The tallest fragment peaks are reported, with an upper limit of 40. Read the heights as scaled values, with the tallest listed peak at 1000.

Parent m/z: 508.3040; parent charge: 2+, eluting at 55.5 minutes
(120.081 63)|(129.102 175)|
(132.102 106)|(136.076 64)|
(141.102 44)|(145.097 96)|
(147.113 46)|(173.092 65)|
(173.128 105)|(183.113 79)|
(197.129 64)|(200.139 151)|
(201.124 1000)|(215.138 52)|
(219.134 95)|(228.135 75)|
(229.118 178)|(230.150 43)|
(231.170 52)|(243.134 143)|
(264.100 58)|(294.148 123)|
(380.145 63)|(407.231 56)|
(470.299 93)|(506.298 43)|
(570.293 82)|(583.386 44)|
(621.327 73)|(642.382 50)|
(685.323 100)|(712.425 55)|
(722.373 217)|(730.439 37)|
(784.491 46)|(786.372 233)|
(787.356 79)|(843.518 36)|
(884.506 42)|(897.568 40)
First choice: ATLEKVIEI [confident, 98%]
Molecular formula: C46H82N10O15 | Share of listed intensity explained: 16% | Cleavages seen: 4 of 8 | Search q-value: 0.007 | Protein: Histone deacetylase 5 (HDAC5, Q9UQL6) | Location: 1045-1053 | Measured neutral mass: 1014.593 Da | Order not shown by the fragments: A1-T2, E4-V6, I7-E8
Fragment annotation: {"243.134": "y2-H2O", "132.102": "y1", "145.097": "a2", "173.092": "b2", "712.425": "y6-H2O", "642.382": "b6", "583.386": "y5-H2O", "884.506": "b8", "730.439": "y6", "843.518": "y7"}

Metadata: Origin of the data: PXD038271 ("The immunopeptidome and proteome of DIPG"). The sample derives from Homo sapiens. Immunopeptidomics of patient-derived diffuse intrinsic pontine glioma (DIPG) cell lines to find HLA class I-presented peptide targets for immunotherapy. Four HLA-A*02:01-positive cell lines were lysed and HLA complexes captured sequentially, first with the anti-HLA-A2 antibody BB7.2, then with the pan class I antibody W6/32, giving one run per antibody per line. Conditions of this sample: strain: SU-DIPG27; material: cultured cells; health: diffuse intrinsic pontine glioma; medium: tumor stem medium; extract: HLA-A2 peptide pull-down (BB7.2); method: Q Exactive Plus, nanoLC-MS/MS DDA. Digestion: none; peptides measured without protease treatment. Frag. method: HCD.